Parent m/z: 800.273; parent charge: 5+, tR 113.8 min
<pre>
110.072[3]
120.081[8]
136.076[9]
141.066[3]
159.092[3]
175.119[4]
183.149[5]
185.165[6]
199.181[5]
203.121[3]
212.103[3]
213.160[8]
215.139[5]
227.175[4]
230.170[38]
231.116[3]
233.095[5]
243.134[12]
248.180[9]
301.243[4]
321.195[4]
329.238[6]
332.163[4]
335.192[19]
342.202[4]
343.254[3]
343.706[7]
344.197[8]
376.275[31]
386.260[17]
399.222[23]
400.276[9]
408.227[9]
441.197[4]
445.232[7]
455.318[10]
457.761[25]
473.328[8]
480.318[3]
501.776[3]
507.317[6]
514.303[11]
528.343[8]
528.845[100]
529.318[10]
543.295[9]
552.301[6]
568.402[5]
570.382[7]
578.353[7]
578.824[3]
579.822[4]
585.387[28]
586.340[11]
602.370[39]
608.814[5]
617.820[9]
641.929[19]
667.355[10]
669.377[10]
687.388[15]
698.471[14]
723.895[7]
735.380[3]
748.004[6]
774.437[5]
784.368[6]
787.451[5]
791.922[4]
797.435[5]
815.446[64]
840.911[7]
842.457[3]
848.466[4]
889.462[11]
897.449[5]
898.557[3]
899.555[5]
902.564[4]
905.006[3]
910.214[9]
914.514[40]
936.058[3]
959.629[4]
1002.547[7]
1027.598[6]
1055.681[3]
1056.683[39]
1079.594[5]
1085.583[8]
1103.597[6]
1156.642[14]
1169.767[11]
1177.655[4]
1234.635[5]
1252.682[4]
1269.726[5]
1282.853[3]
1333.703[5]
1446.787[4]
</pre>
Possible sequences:
1) (tmt)-VAEGTQVIELPFK(tmt)GDDITMVLILPK(tmt)PEK(tmt) [0.99]
Bond coverage: 20 of 27 | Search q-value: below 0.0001 | Species: Equus caballus
Fragment assignments: y1 376.275, y3 602.370, y4 959.629, y4++ 480.318, y5 1056.683, y5++ 528.845, y6 1169.767, y6++ 585.387, y7 1282.853, y7++ 641.929, y8++ 698.471, y9++ 748.004, y18+++ 910.214, b1 329.238, b2 400.276, b3 529.318, b4 586.340, b5 687.388, b6 815.446, b7 914.514, b8 1027.598, b9 1156.642, b10 1269.726, b13++ 936.058, b16++ 1079.594, b5-H2O 669.377, b6-H2O 797.435, b18-H2O++ 1177.655, a1 301.243, a6 787.451, internal VI-CO 185.165, internal LI-CO 199.181, internal MV-CO 203.121, internal VI 213.160, internal IT 215.139, internal LI 227.175, internal MV 231.116, internal TM 233.095, internal IE 243.134, internal TMV 332.163, internal VIE 342.202, internal PK(tmt) 455.318, internal LPK(tmt) 568.402, internal PFK(tmt)GD 774.437, internal PFK(tmt)GDD 889.462, immonium F 120.081, whole tag 230.170

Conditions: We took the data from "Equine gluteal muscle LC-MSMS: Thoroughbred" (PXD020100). The biological source of the sample is Equus caballus. Recorded for this sample: strain: Thoroughbred; material: gluteus medius muscle; mixed groups: 5 RER-susceptible and 5 control horses in one TMT11 multiplex. The protease used was trypsin. Acquired on Q Exactive HF.